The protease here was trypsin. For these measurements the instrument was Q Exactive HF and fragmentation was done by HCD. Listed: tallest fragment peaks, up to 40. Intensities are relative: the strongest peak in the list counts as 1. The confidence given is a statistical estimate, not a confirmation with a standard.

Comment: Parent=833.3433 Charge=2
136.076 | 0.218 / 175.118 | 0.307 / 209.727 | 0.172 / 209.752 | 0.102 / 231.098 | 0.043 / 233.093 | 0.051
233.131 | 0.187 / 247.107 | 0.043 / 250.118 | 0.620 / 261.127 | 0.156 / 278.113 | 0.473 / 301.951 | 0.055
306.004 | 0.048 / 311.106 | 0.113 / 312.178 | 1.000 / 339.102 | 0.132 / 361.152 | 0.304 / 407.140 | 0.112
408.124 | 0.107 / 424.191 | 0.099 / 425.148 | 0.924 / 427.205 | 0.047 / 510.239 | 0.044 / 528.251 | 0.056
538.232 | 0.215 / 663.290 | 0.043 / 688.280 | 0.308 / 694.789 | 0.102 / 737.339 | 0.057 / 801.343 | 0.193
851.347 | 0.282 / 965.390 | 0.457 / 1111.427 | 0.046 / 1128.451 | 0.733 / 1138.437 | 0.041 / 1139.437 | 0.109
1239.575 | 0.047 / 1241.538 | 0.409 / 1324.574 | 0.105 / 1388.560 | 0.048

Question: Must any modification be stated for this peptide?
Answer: Modified: yes (oxidation on M3 and carbamidomethylation on C8).

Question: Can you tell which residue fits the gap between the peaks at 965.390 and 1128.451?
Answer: The two peaks differ by 163.061; this matches tyrosine (Y), residue mass 163.063.

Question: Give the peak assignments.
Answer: y1 (175.118), y2 (312.178), y3 (427.205), y4 (528.251), y5 (688.280), y6 (851.347), y7 (965.390), y8 (1128.451), y9 (1241.538), y10 (1388.560), y10^2 (694.789), b2 (278.113), b3 (425.148), b4 (538.232), b8 (1138.437), y4-H2O (510.239), y8-NH3 (1111.427), y10-CH4SO (1324.574), b3-CH4SO (361.152), b3-H2O (407.140), b3-NH3 (408.124), a2 (250.118), parent-CH4SO^2 (801.343), M[Oxidation]I-CO internal (233.131), M[Oxidation]I internal (261.127), YM[Oxidation] internal (311.106), YM[Oxidation]I internal (424.191), immonium Y (136.076)

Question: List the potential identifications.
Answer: NYM[Oxidation]IYNYC[Carbamidomethyl]TDHR [very high, 99%]

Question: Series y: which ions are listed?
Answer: y1, y2, y3, y4, y5, y6, y7, y8, y9 and y10.